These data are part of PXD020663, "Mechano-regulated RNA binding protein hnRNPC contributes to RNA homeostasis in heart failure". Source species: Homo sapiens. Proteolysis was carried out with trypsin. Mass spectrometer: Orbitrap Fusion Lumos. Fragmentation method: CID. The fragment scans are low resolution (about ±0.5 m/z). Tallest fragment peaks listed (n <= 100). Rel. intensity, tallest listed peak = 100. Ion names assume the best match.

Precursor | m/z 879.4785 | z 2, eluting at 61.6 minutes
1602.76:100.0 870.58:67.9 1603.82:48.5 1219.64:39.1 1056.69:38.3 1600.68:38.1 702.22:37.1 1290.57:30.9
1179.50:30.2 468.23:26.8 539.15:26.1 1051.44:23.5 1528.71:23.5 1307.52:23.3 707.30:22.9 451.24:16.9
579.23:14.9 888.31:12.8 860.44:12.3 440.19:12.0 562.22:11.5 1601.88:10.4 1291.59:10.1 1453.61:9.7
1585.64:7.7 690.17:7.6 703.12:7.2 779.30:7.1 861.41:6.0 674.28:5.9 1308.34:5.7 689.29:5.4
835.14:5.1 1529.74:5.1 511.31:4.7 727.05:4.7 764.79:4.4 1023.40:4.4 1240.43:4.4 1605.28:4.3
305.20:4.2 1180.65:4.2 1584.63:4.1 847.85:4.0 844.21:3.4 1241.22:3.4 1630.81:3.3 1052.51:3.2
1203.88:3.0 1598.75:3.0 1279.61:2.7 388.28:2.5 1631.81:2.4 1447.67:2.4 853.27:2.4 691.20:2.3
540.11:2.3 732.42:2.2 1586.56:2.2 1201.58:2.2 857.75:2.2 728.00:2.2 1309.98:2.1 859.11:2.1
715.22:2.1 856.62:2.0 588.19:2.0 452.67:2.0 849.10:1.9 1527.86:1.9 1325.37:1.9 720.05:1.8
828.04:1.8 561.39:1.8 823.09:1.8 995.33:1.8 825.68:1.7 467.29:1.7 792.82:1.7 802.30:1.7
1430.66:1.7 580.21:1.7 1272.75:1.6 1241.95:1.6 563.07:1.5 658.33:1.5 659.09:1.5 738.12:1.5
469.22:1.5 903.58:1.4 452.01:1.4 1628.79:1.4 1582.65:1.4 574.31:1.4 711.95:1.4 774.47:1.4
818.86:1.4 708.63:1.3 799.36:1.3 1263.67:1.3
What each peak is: 451.24 is y1, 579.23 is y2, 707.30 is y3, 1056.69 is y5, 1219.64 is y6, 1290.57 is y7, 468.23 is b1, 539.15 is b2, 702.22 is b3, 888.31 is b4, 1051.44 is b5, 1179.50 is b6, 1307.52 is b7, 562.22 is y2-NH3, 689.29 is y3-H2O, 1201.58 is y6-H2O, 440.19 is a1, 511.31 is a2, 674.28 is a3, 860.44 is a4, 1023.40 is a5, 1279.61 is a7, 469.22 is b1 iso1, 540.11 is b2 iso1, 563.07 is y2-NH3 iso1, 580.21 is y2 iso1, 703.12 is b3 iso1, 1052.51 is b5 iso1, 1180.65 is b6 iso1, 1291.59 is y7 iso1, 1308.34 is b7 iso1
Possible sequences:
#1 [TMTpro]-YAYWYQQK[TMTpro] (firm)
Molecular formula: C73[13C]14H122N14[15N]4O20
Intensity explained: 49%
Cleavages seen: 7 of 7
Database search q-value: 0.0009
Order not fixed by the main ion series: none